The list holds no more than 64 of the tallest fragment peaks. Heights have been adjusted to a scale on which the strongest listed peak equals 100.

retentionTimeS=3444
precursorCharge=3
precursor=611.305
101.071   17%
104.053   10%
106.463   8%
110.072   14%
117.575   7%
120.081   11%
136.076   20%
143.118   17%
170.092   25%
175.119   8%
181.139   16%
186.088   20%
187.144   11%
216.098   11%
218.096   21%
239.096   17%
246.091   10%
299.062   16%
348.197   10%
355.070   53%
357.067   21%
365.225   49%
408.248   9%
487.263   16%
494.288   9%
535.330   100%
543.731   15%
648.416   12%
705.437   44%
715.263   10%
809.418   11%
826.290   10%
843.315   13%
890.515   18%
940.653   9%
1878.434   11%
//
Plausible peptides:
* NMMNHSQVGQGIGIPSR[Label:13C(6)]: firm, 99%
Mods: a heavy SILAC label on R17
Elemental formula: C68[13C]6H124N26O24S2
Calculated monoisotopic mass: 1830.8924 Da
Organism: Homo sapiens
Neutral mass: 1830.893 Da
Residues the ladder does not order: N1-M2, M3-S6, G9-Q10, G13-I14, P15-S16
Assignments:
101.071	imm. Q
104.053	imm. M
110.072	imm. H
181.139	y1
186.088	internal GQ
216.098	internal SQ
218.096	a2
246.091	b2
348.197	y3-NH3
365.225	y3
408.248	y8-H2O^2
535.330	y5
648.416	y6
705.437	y7
715.263	b6
826.290	b7-NH3
843.315	b7
890.515	y9

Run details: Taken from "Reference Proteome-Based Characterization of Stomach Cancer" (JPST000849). Taxon: Homo sapiens. Conditions of this sample: strain: SNU-1; material: cells; health: stomach cancer; fraction: fraction 7. Digestion protease: trypsin. Tandem mass spectra were obtained on Q Exactive by means of HCD fragmentation.